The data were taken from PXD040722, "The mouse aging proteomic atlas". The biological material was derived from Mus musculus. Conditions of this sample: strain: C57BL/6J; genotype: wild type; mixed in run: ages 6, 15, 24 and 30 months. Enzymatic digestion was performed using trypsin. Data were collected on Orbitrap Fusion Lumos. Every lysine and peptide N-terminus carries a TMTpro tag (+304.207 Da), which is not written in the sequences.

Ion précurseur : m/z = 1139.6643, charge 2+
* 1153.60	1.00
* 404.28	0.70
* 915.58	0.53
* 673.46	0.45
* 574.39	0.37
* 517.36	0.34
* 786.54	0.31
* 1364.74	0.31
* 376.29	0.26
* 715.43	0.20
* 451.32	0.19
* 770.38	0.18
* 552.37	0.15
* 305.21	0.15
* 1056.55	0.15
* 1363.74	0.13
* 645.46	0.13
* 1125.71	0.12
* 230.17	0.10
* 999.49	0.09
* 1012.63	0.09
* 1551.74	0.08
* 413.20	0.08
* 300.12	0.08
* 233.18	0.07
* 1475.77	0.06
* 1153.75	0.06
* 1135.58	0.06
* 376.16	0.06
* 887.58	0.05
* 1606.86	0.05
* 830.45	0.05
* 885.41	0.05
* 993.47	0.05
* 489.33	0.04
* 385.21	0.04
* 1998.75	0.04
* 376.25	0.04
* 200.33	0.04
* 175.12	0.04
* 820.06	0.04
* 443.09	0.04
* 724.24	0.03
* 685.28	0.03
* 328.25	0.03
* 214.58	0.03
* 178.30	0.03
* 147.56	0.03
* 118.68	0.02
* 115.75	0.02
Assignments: 305.21: tag ion; 376.29: a1; 404.28: b1; 451.32: y1; 517.36: b2; 552.37: y2; 574.39: b3; 645.46: a4; 673.46: b4; 715.43: y3; 786.54: b5; 830.45: y4; 887.58: a6; 915.58: b6; 1012.63: b7; 1056.55: y6; 1125.71: b8; 1135.58: y7-H2O; 1153.60: y7; 1363.74: y9
Potential peptides:
- VIGVLEPLPPEDYTK - confident, 99%
Theoretical neutral mass: 2277.3117 Da; Bond coverage: 13 of 14; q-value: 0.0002; Species: Mus musculus; Precursor neutral mass: 2277.314 Da